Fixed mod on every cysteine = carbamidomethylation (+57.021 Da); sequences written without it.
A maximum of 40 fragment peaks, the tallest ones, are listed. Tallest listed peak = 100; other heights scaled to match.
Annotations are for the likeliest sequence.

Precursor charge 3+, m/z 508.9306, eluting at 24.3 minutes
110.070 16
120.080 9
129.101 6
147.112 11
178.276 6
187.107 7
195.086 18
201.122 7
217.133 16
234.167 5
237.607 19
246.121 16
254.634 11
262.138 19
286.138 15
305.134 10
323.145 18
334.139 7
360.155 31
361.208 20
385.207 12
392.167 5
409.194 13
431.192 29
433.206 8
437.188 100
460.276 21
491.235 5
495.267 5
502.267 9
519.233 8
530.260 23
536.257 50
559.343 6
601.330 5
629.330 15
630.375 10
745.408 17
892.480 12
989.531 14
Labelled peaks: 147.112 [y1 +K], 262.138 [y2 +D], 361.208 [y3 +V], 460.276 [y4 +V], 559.343 [y5 +V], 630.375 [y6 +A], 745.408 [y7 +D], 892.480 [y8 +F], 989.531 [y9 +P], 495.267 [y9^2+], 195.086 [b2 +HG], 323.145 [b3 +Q], 437.188 [b4 +N], 536.257 [b5 +V], 129.101 [y1-18], 305.134 [b3-18], 519.233 [b5-17], 409.194 [a4], 286.138 [int. DAV], 334.139 [int. FDA], 360.155 [int. PFD], 385.207 [int. DAVV], 431.192 [int. PFDA], 433.206 [int. FDAV], 530.260 [int. PFDAV], 629.330 [int. PFDAVV], 110.070 [imm. H], 120.080 [imm. F]
Candidates, best first:
  HGQNVPFDAVVVDK 99%
Modified residues: none; Monoisotopic mass: 1523.7732 Da; Precursor mass error: -2.1 ppm; Cleavages seen: 12 of 13; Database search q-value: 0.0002; Species: Homo sapiens; Precursor neutral mass: 1523.770 Da; Cleavage: one end was not made by the enzyme; Order taken from the database: H1-G2

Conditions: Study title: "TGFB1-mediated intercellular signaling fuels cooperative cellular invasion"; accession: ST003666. The sample was taken from Homo sapiens. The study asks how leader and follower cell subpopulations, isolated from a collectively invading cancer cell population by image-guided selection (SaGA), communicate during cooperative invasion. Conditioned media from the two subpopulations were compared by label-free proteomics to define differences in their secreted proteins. Recorded for this sample: material: conditioned medium; strain: follower subpopulation. Proteolytic enzyme: trypsin. MS/MS on Thermo Orbitrap Fusion Lumos Tribrid, fragmentation by HCD.